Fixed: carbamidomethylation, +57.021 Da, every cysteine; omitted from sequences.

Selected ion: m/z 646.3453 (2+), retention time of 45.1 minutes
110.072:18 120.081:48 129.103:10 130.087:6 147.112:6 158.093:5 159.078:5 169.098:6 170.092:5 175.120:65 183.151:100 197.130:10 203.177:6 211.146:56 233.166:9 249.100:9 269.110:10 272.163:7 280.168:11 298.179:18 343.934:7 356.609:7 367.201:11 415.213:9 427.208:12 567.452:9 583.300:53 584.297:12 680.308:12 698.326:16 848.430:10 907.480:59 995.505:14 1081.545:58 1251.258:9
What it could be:
- PLSSPLNGVHDR, probability 99%
Chemical formula: C55H90N18O18; Bond coverage: 6 of 11; Residues whose order the peaks leave open: P1-L2, P5-N7, G8-V9, H10-D11
Peak assignments:
mz,ion
183.151,a2
175.120,y1
907.480,y8
1081.545,y10
211.146,b2
583.300,y5
298.179,b3
110.072,immonium H
427.208,y3
280.168,b3-18
367.201,b4-18
158.093,y1-17

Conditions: The biological source of the sample is Homo sapiens. Acquired with HCD fragmentation.